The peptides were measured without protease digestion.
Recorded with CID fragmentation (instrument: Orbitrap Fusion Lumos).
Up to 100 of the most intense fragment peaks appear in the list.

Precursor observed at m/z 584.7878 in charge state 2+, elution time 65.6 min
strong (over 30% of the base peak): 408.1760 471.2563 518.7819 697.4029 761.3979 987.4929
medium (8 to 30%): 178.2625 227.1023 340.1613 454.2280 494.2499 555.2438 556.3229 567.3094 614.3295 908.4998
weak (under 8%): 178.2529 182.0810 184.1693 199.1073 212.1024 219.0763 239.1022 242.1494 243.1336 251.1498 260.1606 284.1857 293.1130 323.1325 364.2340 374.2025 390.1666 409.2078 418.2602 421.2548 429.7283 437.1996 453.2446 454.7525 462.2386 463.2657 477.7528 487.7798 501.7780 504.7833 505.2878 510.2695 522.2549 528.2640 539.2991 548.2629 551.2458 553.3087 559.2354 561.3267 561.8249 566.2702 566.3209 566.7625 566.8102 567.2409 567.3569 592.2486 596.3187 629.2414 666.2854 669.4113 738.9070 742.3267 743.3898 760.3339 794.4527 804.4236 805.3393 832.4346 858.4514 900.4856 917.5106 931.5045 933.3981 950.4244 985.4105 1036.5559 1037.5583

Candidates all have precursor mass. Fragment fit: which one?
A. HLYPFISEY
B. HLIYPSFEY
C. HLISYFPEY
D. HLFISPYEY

The peptide is HLISYFPEY (C). Looking at matched b and y ions, we get 6 for A, 8 for B, 12 for C and 6 for D.

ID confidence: confident
Ion assignments: 182.0810 (y1), 408.1760 (y3), 555.2438 (y4), 805.3393 (y6), 251.1498 (b2), 364.2340 (b3), 614.3295 (b5), 761.3979 (b6), 858.4514 (b7), 429.7283 (b7^2), 987.4929 (b8), 494.2499 (b8^2), 293.1130 (y2-H2O), 390.1666 (y3-H2O), 596.3187 (b5-H2O), 743.3898 (b6-H2O)
Likely interfering peptide: LHLGYLPNQL (2+), giving 260.1606 (y2), 374.2025 (y3), 421.2548 (b4), 471.2563 (y4), 697.4029 (b6), 794.4527 (b7), 804.4236 (y7), 908.4998 (b8), 917.5106 (y8), 1036.5559 (b9)